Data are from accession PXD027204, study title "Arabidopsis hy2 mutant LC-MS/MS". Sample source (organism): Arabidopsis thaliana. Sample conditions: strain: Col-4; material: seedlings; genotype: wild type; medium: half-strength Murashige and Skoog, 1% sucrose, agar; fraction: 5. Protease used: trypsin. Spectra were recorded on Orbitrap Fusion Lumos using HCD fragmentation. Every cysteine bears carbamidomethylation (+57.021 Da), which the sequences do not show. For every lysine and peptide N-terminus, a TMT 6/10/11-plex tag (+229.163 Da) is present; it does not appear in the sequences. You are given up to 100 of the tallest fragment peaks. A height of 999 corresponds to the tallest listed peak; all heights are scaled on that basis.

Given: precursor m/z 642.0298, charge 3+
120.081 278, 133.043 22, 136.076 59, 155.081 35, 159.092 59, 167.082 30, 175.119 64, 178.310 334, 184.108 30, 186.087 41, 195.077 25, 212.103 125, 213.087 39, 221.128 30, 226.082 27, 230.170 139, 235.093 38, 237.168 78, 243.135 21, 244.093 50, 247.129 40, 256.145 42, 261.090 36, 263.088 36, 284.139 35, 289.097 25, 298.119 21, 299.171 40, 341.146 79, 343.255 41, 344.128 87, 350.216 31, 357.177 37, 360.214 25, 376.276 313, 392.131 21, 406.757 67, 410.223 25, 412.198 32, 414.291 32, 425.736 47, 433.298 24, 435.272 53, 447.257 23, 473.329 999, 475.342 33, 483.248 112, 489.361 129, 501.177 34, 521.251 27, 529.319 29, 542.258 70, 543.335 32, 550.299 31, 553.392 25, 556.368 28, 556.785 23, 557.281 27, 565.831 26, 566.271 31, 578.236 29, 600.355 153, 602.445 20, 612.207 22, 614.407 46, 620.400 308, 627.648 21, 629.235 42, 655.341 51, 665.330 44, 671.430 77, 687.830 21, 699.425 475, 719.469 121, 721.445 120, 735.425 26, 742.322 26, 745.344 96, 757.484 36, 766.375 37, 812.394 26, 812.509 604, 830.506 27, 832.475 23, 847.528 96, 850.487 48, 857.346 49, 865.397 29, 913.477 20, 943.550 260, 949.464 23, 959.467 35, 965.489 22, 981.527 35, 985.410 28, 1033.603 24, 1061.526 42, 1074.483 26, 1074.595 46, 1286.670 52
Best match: ALEGVIMMETFPK 98%
Formula: C82[13C]8H148N16[15N]2O23S2
Calculated mass: 1923.0615 Da
Precursor mass error: +3.1 ppm
Intensity explained: 55%
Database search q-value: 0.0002
Taxon: Arabidopsis thaliana
Stretches of unproven order: A1-L2
Fragment annotation: imm(F) 120.081, intact tag 230.170, internal MM-CO 235.093, y2^2+ 237.168, internal LE 243.135, internal ME 261.090, internal MM 263.088, y1 376.276, internal MME 392.131, b2 414.291, y2 473.329, b3 543.335, y7^2+ 556.785, b4 600.355, y3 620.400, a5 671.430, b5 699.425, y4 721.445, b6 812.509, y5-H2O 832.475, y5 850.487, b7 943.550, y6 981.527, b8 1074.595, b10-H2O 1286.670